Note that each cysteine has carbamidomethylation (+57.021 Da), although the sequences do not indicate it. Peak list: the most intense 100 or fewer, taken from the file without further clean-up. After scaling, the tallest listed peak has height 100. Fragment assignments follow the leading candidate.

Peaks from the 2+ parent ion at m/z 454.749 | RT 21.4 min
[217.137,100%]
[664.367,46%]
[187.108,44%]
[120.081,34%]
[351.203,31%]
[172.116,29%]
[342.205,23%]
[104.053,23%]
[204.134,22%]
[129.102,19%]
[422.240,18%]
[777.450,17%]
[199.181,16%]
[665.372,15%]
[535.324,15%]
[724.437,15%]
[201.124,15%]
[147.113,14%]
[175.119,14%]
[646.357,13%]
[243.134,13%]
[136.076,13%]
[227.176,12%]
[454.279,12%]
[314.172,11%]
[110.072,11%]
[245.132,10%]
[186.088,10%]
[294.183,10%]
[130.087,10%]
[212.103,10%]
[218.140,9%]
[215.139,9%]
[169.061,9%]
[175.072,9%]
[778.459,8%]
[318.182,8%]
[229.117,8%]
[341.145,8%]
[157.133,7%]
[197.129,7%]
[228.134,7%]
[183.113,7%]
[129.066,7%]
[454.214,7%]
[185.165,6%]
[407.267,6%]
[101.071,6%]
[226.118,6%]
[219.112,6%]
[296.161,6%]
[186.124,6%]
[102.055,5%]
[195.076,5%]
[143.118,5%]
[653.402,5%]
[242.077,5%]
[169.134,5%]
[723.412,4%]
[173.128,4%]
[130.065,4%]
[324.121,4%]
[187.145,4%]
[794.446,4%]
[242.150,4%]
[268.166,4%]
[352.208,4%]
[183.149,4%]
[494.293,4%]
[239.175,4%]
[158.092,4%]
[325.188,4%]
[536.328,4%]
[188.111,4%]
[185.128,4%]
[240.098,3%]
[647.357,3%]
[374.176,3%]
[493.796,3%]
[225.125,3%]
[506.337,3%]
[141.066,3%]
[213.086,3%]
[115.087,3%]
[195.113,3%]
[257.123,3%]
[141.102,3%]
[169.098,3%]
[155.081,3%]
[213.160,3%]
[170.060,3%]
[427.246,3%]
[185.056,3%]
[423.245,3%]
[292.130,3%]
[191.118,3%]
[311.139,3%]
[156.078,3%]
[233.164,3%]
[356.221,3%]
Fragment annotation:
147.113 y1
204.134 y2
351.203 y3
422.240 y4
535.324 y5
268.166 y5(2+)
664.367 y6
777.450 y7
245.132 b2
374.176 b3
129.102 y1-H2O
130.087 y1-NH3
186.124 y2-H2O
187.108 y2-NH3
646.357 y6-H2O
217.137 a2
157.133 int. LA-CO
185.128 int. LA
191.118 int. AF-CO
215.139 int. IE-CO
219.112 int. AF
225.125 int. IE-H2O
243.134 int. IE
296.161 int. ELA-H2O
314.172 int. ELA
356.221 int. IEL
102.055 Imm-E
104.053 Imm-M
120.081 Imm-F
188.111 y2-NH3 iso1
218.140 a2 iso1
352.208 y3 iso1
423.245 y4 iso1
536.328 y5 iso1
647.357 y6-H2O iso1
665.372 y6 iso1
778.459 y7 iso1
What it could be:
#1 MIELAFGK (confidence 99%)
Mods: none
Molecular formula: C42H69N9O11S
Calculated mass: 907.4837 Da
Explained intensity: 57%
Backbone bonds with an ion: 7 of 7
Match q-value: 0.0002
Protein match: Ribosome association toxin RatA (ratA, P0C6Q0)
Neutral mass: 907.483 Da

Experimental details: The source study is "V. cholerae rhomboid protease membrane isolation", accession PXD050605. Organism(s): Vibrio cholerae O1 biovar El Tor str. N16961. Experimental condition: strain: N16961; material: membrane fraction; fraction: gel band 10. Peptides were produced with trypsin as the protease. MS used: Orbitrap Fusion Lumos.